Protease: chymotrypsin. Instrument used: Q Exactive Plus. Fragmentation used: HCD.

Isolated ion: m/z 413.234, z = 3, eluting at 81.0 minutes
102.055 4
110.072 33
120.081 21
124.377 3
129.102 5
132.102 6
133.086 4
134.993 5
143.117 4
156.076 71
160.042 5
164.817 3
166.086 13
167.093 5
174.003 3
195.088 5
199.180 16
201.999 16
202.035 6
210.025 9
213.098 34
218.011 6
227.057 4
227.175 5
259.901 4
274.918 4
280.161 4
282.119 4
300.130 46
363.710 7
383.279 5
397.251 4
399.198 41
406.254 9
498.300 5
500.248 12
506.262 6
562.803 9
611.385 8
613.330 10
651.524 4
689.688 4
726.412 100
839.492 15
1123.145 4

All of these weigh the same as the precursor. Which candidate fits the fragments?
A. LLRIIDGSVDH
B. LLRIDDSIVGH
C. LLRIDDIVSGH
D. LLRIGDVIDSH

The answer is LLRIDDIVSGH, option C.

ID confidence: very high, 99%
Assigned peaks: 110.07 imm H, 156.08 y1+, 195.09 y2-H2O+, 199.18 a2+, 213.10 y2+, 227.18 b2+, 282.12 y3-H2O+, 300.13 y3+, 363.71 b6++, 383.28 b3+, 399.20 y4+, 498.30 int LRID, 500.25 int RIDD, 506.26 y9++, 562.80 y10++, 611.39 b5+, 726.41 b6+, 839.49 b7+